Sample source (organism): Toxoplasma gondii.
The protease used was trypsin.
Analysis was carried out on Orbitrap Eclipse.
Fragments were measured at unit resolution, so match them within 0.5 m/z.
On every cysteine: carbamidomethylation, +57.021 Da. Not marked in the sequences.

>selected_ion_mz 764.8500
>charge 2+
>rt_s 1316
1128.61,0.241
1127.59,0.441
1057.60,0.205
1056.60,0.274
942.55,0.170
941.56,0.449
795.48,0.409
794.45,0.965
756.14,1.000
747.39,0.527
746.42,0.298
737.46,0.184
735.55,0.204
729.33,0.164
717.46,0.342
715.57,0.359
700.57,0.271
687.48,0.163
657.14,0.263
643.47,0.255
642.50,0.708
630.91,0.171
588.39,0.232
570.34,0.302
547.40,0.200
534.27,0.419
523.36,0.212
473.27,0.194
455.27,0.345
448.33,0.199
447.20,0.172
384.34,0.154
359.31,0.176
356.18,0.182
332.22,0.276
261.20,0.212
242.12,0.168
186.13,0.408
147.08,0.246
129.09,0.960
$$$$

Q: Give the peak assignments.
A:
- y1-H2O, 129.09
- y1, 147.08
- y2, 261.20
- y3, 332.22
- b4-H2O, 384.34
- y4, 447.20
- b5-H2O, 455.27
- b5, 473.27
- y5, 534.27
- b6-H2O, 570.34
- b6, 588.39
- y12^2+, 657.14
- y13^2+, 700.57
- b7-H2O, 717.46
- b7, 735.55
- prec-H2O^2+, 756.14
- y7, 794.45
- y7 M+1, 795.48
- y8, 941.56
- y8 M+1, 942.55
- y9, 1056.60
- y9 M+1, 1057.60
- y10, 1127.59
- y10 M+1, 1128.61

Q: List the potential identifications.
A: {"ESGKADFPYSDANK": "99%"}

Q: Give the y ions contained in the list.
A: y1, y2, y3, y4, y5, y7, y8, y9, y10, y12 and y13.

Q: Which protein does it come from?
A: Cytochrome c, putative (TGME49_219750, A0A125YIF5), residues 51 to 64.

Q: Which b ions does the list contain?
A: b5, b6 and b7.

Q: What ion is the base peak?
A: It is prec-H2O^2+ at m/z 756.14: the whole peptide after loss of water.